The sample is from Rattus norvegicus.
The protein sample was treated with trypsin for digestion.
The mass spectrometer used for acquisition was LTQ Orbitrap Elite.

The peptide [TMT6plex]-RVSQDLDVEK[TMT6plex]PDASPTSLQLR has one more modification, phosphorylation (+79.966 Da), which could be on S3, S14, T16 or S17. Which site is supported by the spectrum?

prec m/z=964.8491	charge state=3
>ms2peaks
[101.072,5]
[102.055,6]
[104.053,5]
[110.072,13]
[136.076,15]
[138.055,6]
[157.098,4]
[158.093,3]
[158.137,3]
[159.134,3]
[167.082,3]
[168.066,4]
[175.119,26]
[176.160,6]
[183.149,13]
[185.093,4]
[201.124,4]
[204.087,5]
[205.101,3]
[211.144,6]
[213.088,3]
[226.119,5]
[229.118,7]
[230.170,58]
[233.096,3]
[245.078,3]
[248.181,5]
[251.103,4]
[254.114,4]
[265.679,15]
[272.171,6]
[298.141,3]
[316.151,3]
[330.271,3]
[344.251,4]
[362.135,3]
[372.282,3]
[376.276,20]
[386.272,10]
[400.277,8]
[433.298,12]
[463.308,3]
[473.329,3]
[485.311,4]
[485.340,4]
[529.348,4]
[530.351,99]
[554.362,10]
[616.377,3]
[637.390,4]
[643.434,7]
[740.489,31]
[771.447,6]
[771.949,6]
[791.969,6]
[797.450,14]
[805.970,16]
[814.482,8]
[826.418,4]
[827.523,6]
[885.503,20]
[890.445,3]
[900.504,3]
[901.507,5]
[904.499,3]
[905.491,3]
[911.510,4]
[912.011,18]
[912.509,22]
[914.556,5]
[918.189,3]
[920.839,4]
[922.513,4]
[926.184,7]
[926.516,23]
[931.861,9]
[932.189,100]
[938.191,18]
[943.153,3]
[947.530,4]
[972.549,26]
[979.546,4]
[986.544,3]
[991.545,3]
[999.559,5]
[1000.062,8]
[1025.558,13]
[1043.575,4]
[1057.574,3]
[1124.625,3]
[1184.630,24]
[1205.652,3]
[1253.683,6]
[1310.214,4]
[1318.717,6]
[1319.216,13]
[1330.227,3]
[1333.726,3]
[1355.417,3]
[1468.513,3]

Agreement with y14++ at 885.503, y9+ at 972.549 and y11+ at 1184.630 is found for S3 but not for S14. The fragment evidence, y14++ at 885.503, y9+ at 972.549 and y11+ at 1184.630, agrees with S3 but not with T16. Compatible with y14++ at 885.503, y9+ at 972.549 and y11+ at 1184.630: S3. Not compatible: S17. It sits on S3: [TMT6plex]-RVS[Phospho]QDLDVEK[TMT6plex]PDASPTSLQLR.

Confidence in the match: firm
Interpreted peaks:
p-H3PO4+++ 932.189
intact tag 230.170
y1+ 175.119
y9+ 972.549
y11+ 1184.630
b12-H3PO4++ iso1 912.509
y14++ 885.503
b12-H3PO4++ 912.011
b10-H3PO4++ 805.970
b5-H3PO4+ 797.450
b7-H3PO4+ 1025.558
b1+ 386.272
b3-H3PO4+ 554.362
y7+ 814.482
y16++ iso1 1000.062
y12++ iso1 771.949
y12++ 771.447
Imm-E 102.055
y16++ 999.559
y8+ 901.507
Imm-Q 101.072
y4+ 529.348
b2+ 485.340
b13-H3PO4++ 947.530
b8-H3PO4+ 1124.625
y5+ 616.377
y1-NH3+ 158.093